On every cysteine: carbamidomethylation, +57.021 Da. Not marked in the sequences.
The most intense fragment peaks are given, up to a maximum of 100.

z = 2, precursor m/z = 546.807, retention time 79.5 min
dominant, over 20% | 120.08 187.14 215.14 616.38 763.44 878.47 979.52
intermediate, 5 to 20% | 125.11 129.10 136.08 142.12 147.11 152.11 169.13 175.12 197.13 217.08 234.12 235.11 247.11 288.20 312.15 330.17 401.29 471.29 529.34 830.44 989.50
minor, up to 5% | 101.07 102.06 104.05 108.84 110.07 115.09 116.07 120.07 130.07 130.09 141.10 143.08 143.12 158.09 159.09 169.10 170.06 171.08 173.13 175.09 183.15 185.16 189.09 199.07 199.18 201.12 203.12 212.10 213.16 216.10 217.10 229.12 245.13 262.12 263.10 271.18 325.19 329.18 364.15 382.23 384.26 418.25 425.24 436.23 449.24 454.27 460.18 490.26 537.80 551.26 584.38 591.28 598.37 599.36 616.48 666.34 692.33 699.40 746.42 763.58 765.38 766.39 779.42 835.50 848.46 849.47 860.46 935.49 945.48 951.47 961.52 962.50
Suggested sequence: LTDFSQILR
Confidence: 99%
Elemental formula: C49H81N13O15
Calculated monoisotopic mass: 1091.5975 Da
Explained intensity: 67%
Bond coverage: 8 of 8
Protein's organism: Marchantia polymorpha
Observed mass: 1091.599 Da
Peaks accounted for:
101.07	imm. Q
120.08	imm. F
158.09	y1-NH3
175.12	y1
187.14	a2
189.09	int. TD-CO
197.13	b2-H2O
199.07	int. TD-H2O
215.14	b2
216.10	int. SQ
217.08	int. TD
235.11	int. FS
263.10	int. DF
271.18	y2-NH3
288.20	y2
312.15	b3-H2O
329.18	int. SQI
330.17	b3
364.15	int. TDF
382.23	y6++
384.26	y3-NH3
401.29	y3
490.26	y8++
529.34	y4
537.80	parent-H2O++
598.37	y5-H2O
616.38	y5
692.33	b6
746.42	y6-NH3
763.44	y6
860.46	y7-H2O
878.47	y7
961.52	y8-H2O
979.52	y8

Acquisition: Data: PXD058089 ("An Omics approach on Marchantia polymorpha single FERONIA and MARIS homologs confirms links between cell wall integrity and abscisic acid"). organism=Marchantia polymorpha. Recorded for this sample: run type: fraction series; material: thallus with rhizoids; pooled conditions: Tak-1, Tak-2, Mpfer-1, Mpmri-1; extract: strong cation exchange fractionation; fraction: SCX fraction 7. Enzyme used for proteolysis: trypsin. Fragmentation was carried out by HCD, with Q Exactive Plus as the instrument.